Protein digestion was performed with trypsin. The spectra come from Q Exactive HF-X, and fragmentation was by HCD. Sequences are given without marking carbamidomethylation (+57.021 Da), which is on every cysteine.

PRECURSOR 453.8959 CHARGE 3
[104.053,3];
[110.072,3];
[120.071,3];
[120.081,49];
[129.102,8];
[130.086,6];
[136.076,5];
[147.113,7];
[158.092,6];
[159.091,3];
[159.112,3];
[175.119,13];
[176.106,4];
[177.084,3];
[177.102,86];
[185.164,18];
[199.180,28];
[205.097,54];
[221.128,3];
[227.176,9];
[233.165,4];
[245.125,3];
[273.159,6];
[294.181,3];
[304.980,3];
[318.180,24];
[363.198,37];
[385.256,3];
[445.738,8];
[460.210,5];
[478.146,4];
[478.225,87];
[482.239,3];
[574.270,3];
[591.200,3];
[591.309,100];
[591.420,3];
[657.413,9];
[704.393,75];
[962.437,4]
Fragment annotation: [(104.053, "Imm-M"), (110.072, "Imm-H"), (120.081, "Imm-F"), (129.102, "y(1)-H2O"), (130.086, "y(1)-NH3"), (147.113, "y(1)"), (185.164, "a(2)"), (294.181, "y(2)"), (482.239, "y(4)"), (574.270, "y(10)(2+)"), (962.437, "y(8)")]
Shortlist:
* LVNADN(deam)HLGMFK (fair, 65%)
* none of these (speculative, 35%)
Observed mass: 1358.666 Da